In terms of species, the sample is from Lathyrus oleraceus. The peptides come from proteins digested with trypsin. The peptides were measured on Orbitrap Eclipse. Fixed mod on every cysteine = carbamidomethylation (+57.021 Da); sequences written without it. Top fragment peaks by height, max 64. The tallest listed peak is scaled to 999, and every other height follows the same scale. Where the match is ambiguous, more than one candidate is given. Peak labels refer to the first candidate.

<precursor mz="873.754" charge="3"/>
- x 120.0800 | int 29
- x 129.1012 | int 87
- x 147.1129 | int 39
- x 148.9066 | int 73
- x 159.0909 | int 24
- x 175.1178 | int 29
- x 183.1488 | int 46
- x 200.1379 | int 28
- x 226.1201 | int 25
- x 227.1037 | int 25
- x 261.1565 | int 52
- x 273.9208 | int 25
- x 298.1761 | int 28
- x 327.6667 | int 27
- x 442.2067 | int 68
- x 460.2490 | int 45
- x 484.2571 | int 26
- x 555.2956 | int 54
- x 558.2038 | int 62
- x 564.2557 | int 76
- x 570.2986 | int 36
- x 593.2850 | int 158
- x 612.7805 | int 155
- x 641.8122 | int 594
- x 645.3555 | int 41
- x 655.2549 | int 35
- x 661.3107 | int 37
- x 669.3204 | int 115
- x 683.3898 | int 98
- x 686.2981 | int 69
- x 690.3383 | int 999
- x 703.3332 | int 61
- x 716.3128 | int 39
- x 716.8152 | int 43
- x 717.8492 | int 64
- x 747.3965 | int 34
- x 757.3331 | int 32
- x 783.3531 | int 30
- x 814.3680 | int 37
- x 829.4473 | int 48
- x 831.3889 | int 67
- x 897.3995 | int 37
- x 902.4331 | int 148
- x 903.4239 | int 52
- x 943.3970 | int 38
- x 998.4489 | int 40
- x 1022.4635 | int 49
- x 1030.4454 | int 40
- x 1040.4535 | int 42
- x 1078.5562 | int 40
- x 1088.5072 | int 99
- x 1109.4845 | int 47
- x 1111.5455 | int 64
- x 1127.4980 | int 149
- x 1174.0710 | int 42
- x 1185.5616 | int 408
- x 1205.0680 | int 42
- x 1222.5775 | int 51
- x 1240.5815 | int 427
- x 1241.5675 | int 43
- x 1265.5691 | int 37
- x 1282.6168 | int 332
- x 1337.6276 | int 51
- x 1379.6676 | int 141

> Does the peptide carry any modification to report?
No modifications to list.

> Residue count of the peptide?
Number of residues: 23.

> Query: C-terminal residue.
K (lysine).

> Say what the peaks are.
129.1012: y1-H2O, 147.1129: y1, 159.0909: immonium W, 183.1488: a2, 200.1379: int. AK, 227.1037: int. EP, 261.1565: y2, 298.1761: b3, 442.2067: int. PSWA, 460.2490: y4, 484.2571: b4, 555.2956: b5, 558.2038: int. PDSEE, 593.2850: y10^2, 641.8122: y11^2, 655.2549: int. PDSEEP, 669.3204: b12^2, 683.3898: b6, 690.3383: y12^2, 703.3332: y6, 717.8492: b13^2, 814.3680: y7-NH3, 831.3889: y7, 902.4331: y8, 1088.5072: y9, 1111.5455: b10, 1185.5616: y10, 1205.0680: y21^2, 1222.5775: b11-H2O, 1240.5815: b11, 1282.6168: y11, 1337.6276: b12, 1379.6676: y12

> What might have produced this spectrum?
IPSWAKPDSEEPPPWAQNEAQNK - 99%